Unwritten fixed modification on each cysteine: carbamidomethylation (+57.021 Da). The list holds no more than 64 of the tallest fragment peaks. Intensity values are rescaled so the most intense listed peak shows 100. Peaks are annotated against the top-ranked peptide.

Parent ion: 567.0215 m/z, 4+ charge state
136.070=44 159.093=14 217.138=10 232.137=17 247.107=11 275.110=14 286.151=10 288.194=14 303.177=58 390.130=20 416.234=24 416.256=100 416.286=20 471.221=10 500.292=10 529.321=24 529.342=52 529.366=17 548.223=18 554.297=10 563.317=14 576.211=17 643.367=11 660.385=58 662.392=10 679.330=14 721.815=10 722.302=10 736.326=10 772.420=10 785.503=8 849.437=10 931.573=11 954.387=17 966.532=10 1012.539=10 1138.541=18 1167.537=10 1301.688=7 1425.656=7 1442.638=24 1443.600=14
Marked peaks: Imm-W (159.093) | y2 (232.137) | y3-NH3 (286.151) | y3 (303.177) | b3-H2O (390.130) | y4 (416.256) | y5 (529.342) | b4-H2O (576.211) | y6-NH3 (643.367) | y6 (660.385) | b12^2 (721.815) | b7-H2O (954.387) | b9-H2O (1138.541) | b12 (1442.638)
Putative peptide: EYDWLQHLANDGYMLLAGR (confidence 0.90)
Modified residues: none; Elemental formula: C102H149N27O30S; Calculated mass: 2264.0684 Da; Precursor mass error: -5.1 ppm; Intensity explained: 53%; Bond coverage: 6 of 18; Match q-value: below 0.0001; Source protein: Midasin (MDN1, Q9NU22); Location: 1291-1309; Organism: Homo sapiens; Neutral mass: 2264.057 Da; Residues whose order the peaks leave open: E1-G12, G18-R19

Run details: The sample under study is from Homo sapiens. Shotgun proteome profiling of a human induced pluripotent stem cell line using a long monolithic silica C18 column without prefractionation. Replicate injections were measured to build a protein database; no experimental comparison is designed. Sample conditions: material: induced pluripotent stem cells; strain: 32R1-P32. Digestion: trypsin. For these measurements the instrument was TripleTOF 5600.